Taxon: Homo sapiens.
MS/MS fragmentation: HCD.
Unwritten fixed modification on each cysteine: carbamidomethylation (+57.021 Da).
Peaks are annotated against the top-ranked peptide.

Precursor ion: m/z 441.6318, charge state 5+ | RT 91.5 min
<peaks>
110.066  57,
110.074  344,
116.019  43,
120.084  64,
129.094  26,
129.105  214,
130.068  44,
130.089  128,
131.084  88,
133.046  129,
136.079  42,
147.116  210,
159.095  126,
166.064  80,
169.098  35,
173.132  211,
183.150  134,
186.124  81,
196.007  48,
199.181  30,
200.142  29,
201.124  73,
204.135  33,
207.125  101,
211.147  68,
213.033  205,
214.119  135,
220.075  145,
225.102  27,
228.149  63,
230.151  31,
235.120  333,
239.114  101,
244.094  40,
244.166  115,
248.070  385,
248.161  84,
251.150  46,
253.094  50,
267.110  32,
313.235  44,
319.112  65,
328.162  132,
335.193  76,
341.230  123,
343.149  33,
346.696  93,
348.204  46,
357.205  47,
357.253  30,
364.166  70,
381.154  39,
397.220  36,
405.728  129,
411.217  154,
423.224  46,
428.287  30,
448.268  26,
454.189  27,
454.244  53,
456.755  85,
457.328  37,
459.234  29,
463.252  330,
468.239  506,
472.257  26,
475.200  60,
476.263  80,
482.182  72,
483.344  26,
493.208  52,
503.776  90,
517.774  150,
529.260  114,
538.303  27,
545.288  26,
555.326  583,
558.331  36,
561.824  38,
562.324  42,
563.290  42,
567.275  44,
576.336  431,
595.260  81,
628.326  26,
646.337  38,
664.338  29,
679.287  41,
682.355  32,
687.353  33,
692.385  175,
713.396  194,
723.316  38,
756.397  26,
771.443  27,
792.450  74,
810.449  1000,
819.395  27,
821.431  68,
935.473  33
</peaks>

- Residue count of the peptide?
  20 residues in total.

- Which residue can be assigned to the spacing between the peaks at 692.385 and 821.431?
  The gap is 129.046, which matches glutamate (E), residue mass 129.043.

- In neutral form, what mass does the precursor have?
  Mass (neutral) 2203.123 Da, computed as (m/z − 1.00728) × 5.

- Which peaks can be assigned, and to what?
  147.116 (y1+ +K); 248.161 (y2+ +T); 335.193 (y3+ +S); 463.252 (y5+ +GA); 576.336 (y6+ +L); 713.396 (y7+ +H); 357.205 (y7++); 810.449 (y8+ +P); 405.728 (y8++); 529.260 (y10++ +SC); 228.149 (b2+ +RA); 341.230 (b3+ +L); 555.326 (b5+ +VD); 692.385 (b6+ +H); 346.696 (b6++); 821.431 (b7+ +E); 411.217 (b7++); 935.473 (b8+ +N); 468.239 (b8++); 517.774 (b9++ +V); 230.151 (y2-H2O+); 159.095 (y3-H2O++); 558.331 (y6-H2O+); 538.303 (b5-NH3+); 459.234 (b8-H2O++); 313.235 (a3+); 186.124 (internal-NV-CO); 201.124 (internal-IS); 207.125 (internal-PH-CO); 214.119 (internal-NV); 220.075 (internal-SC-CO); 235.120 (internal-PH); 239.114 (internal-HE-CO); 244.094 (internal-EN); 248.070 (internal-SC); 251.150 (internal-HL); 253.094 (internal-DH); 267.110 (internal-HE); 348.204 (internal-PHL); 381.154 (internal-HEN); 476.263 (internal-PHLGA); 482.182 (internal-SCPH)

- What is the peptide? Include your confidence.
  RALVDHENVISCPHLGASTK
P(correct): 0.99

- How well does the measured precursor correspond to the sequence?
  The calculated value is m/z 441.6306, and the resulting error is +2.6 ppm.

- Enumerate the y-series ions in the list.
  y1, y2, y3, y5, y6, y7, y8 and y10.